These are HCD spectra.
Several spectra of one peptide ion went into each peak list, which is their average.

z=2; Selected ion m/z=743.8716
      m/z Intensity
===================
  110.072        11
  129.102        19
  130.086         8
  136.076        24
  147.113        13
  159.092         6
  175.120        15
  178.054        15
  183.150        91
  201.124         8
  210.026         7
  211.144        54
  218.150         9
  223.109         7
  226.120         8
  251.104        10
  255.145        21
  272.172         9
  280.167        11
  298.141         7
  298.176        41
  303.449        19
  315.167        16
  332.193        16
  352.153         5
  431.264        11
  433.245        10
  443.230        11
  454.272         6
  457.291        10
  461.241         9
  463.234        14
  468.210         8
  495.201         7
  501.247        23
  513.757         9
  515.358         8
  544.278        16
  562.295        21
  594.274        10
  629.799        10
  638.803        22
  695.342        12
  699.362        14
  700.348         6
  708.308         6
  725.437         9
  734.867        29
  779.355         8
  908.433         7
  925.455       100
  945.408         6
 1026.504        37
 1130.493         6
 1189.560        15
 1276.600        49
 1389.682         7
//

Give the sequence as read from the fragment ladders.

The precursor ion at m/z 743.8716 carries charge 2+, so its neutral mass is 1485.729 Da.

y ions read from the C-terminal end; the starting point is water plus a proton (19.018):
y1 147.113: +128.095 = K
y2 218.150: +71.037 = A
y3 332.193: +114.043 = N
y4 431.264: +99.071 = V
y6 699.362: +268.098 = a gap that could be H + M
y(n) 1026.504: +327.142 = an unresolved gap
y(n) 1189.560: +163.056 = Y
y(n) 1276.600: +87.040 = S
y(n) 1389.682: +113.082 = L/I
What remains between the final y ion and the whole peptide (MH+)? 97.05 = P

The b ions, taken from the N-terminus, build up from a proton (1.007):
b2 211.144: +210.137 = a gap that could be L/I + P
b3 298.176: +87.032 = S
b4 461.241: +163.065 = Y
b5 562.295: +101.054 = T

Between the cleavages of b 562.295 and y 699.362, by the precursor mass: 226.09 = a gap that could be E + P

Together the steps give PLSYT(226.09 Da)(268.098 Da)VNAK, with each open stretch written as its mass. I and L are not distinguished.

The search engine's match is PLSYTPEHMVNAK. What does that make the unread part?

PE weighs 226.095, for the gap of 226.09.
HM weighs 268.099, for the gap of 268.098.
Its calculated mass is 1485.729 Da, and the precursor gives 1485.729.

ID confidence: near certain
Annotated peaks:
a2: 183.15
b2: 211.14
y11: 1276.60
b3: 298.18
y9: 1026.50
parent-H2O(2+): 734.87
imm Y: 136.08
y11(2+): 638.80
b5: 562.30
y1-H2O: 129.10
y3: 332.19
y3-NH3: 315.17
b5-H2O: 544.28
y10: 1189.56
y6: 699.36
y1: 147.11
y12(2+): 695.34
imm H: 110.07
b4-H2O: 443.23
b3-H2O: 280.17
y4: 431.26
int. SY: 251.10
a4: 433.25
y11-H2O(2+): 629.80
int. PEHMV: 594.27
y2: 218.15
b4: 461.24
y9(2+): 513.76
y2-NH3: 201.12
y1-NH3: 130.09
int. SY-CO: 223.11
y12: 1389.68
int. PEHM: 495.20
y8-NH3: 908.43
int. PEHMVN: 708.31
int. SYT: 352.15